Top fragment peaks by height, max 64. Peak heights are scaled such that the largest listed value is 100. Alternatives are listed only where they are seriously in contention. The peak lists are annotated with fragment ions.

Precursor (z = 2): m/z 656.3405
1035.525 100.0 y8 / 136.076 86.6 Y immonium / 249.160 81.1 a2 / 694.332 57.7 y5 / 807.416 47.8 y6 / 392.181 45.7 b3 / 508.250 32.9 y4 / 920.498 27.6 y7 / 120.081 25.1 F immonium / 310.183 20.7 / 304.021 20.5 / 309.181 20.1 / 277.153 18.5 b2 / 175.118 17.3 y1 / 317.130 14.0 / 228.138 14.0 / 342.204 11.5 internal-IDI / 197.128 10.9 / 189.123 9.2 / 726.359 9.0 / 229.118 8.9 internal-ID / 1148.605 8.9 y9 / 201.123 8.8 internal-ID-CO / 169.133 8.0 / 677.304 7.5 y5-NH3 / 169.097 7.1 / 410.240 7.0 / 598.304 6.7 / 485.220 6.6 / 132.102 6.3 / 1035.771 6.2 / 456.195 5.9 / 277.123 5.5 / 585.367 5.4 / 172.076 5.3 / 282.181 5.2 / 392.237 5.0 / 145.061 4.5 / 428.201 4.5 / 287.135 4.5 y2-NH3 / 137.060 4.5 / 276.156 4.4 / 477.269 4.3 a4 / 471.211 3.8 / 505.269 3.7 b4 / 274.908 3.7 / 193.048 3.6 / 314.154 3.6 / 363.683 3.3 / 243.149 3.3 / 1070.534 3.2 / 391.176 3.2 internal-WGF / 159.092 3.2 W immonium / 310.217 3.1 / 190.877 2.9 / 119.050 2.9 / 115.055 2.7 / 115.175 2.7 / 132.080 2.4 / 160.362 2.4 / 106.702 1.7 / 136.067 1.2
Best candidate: YIDILWGFER 99%
Elemental formula: C64H90N14O16
Share of listed intensity explained: 70%
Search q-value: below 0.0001
From protein: Tetratricopeptide repeat protein (HCBAA847_0160, A0AAI8MKK9)
Order not fixed by the main ion series: G7-E9

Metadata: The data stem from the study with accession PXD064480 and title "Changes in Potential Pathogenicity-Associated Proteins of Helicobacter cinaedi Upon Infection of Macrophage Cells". Species sampled: Helicobacter cinaedi CCUG 18818 = ATCC BAA-847. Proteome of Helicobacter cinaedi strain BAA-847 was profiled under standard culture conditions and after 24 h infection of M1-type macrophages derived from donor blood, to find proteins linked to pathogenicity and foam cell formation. Protease used: trypsin. Acquisition instrument: Q Exactive HF.